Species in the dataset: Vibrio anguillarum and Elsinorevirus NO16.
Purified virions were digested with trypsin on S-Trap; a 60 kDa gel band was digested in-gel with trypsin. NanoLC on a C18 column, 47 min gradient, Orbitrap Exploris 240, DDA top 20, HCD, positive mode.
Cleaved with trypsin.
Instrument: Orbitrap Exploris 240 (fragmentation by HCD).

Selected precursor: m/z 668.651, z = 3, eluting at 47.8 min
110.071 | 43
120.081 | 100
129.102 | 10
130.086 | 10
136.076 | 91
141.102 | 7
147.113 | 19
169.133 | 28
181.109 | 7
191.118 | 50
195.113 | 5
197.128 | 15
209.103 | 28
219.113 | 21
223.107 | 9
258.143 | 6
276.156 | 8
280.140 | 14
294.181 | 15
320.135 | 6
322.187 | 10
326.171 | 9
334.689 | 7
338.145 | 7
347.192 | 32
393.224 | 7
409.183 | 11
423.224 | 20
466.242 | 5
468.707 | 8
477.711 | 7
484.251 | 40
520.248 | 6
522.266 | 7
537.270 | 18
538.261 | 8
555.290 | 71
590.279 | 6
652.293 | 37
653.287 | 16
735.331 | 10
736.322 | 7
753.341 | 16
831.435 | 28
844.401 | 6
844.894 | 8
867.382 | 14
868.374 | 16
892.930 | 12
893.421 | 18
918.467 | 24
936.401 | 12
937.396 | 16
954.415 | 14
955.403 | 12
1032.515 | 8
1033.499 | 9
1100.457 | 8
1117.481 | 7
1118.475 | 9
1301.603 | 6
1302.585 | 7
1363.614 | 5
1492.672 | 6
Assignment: FAPPVEN[Deamidated]DTNSYIAHAEK - moderate, 65% / FAPPVENDTN[Deamidated]SYIAHAEK - very low, 30%
Positional isomers that this scan does not fully resolve.
Protein match: Structural protein (EAY07_15815, A0AAW4AQF6) | Position in protein: 66-83 | Taxon: Vibrio anguillarum
Fragment annotation for the first candidate: immonium H 110.07, immonium F 120.08, y1-H2O 129.10, y1-NH3 130.09, immonium Y 136.08, y1 147.11, PV-CO internal 169.13, AH-CO internal 181.11, a2 191.12, PP internal 195.11, PV internal 197.13, AH internal 209.10, b2 219.11, y2-H2O 258.14, y2 276.16, AHA internal 280.14, PPV internal 294.18, HAE-H2O internal 320.14, IAH internal 322.19, PVE internal 326.17, y6++ 334.69, HAE internal 338.15, y3 347.19, IAHA internal 393.22, AHAE internal 409.18, PPVE internal 423.22, y4-H2O 466.24, y4 484.25, y5-NH3 538.26, y5 555.29, y7 831.44, y15++ 844.89, y16++ 893.42, y8 918.47, b9-H2O 954.42, b9-NH3 955.40, y9 1032.52, y12 1363.61, y13 1492.67